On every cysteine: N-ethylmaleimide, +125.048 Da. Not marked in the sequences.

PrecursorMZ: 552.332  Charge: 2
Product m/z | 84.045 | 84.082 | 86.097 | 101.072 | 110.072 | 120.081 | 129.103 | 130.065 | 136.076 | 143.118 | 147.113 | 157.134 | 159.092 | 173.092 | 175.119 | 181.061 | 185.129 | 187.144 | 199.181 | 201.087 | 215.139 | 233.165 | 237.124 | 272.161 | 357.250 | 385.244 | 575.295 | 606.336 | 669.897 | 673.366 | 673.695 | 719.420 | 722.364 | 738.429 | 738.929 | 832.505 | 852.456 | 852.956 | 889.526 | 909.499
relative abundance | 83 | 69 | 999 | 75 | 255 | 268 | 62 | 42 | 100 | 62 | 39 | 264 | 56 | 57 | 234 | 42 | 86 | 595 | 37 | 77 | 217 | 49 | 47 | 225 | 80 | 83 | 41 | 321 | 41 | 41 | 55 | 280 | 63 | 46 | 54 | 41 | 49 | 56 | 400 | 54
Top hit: TLGLIGFINR (confidence 99%)
Elemental formula: C51H86N14O13
Theoretical neutral mass: 1102.6499 Da
Share of listed intensity explained: 65%
Bonds covered: 5 of 9
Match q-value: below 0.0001
Protein: Serine/threonine-protein kinase Smg1 (nonC, Q70PP2)
Location: 196-205
Protein's organism: Drosophila melanogaster
Neutral mass: 1102.649 Da
Order not fixed by the main ion series: T1-L2, G6-N9
Ion assignments: 86.097 is L/I immonium, 187.144 is a2, 889.526 is y8, 606.336 is y5, 719.420 is y6, 120.081 is F immonium, 175.119 is y1, 272.161 is b3, 215.139 is b2, 385.244 is b4, 357.250 is a4, 832.505 is y7

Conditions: Sample from Drosophila melanogaster. Conditions of this sample: strain: S2R+; material: cells; genotype: control knockdown (lacZ dsRNA). Proteins were subjected to digestion with trypsin. Fragmentation: HCD; instrument: Q Exactive Plus.